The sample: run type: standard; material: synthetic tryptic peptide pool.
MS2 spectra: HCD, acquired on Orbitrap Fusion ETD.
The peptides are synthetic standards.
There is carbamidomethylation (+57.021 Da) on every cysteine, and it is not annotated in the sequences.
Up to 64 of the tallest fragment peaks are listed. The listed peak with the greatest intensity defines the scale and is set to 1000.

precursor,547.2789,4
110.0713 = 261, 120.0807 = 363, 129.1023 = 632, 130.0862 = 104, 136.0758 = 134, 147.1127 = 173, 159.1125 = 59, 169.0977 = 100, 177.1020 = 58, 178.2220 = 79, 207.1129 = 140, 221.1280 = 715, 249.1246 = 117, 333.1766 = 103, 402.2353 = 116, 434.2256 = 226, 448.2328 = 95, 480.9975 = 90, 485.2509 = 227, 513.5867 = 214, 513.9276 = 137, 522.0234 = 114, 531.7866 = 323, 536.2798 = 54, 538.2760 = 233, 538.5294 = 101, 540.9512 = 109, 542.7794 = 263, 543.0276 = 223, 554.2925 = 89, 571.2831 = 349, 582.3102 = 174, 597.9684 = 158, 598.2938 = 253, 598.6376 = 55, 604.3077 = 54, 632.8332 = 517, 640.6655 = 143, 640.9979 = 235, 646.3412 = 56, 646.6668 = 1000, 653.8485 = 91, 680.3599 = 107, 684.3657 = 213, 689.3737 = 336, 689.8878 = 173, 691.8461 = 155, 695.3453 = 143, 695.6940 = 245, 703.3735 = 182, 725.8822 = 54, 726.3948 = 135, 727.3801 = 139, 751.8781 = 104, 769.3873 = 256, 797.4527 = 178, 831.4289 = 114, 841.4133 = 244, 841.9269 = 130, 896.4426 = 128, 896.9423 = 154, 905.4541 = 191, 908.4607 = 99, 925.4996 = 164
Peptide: TFKQGSCLTTHQIIHTGEK
Assignment confidence: secure, 99%
Calculated monoisotopic mass: 2185.0950 Da | Bonds covered: 16 of 18
Peak labels: imm H 110.07; imm F 120.08; y1-18 129.10; y1-17 130.09; y1 147.11; a2 221.13; b2 249.12; y3 333.18; y4 434.23; y17^4 485.25; y18^4 522.02; y9^2 531.79; p-18^4 542.78; p-17^4 543.03; y5 571.28; y10^2 582.31; y11^2 632.83; y17^3 646.67; y12-18^2 680.36; y6 684.37; y12^2 689.37; b12^2 695.35; y18^3 695.69; b13^2 751.88; y13^2 769.39; y7 797.45; y15^2 841.41; y15^2 13C 841.93; y16-18^2 896.44; y16-17^2 896.94; y16^2 905.45; y8 925.50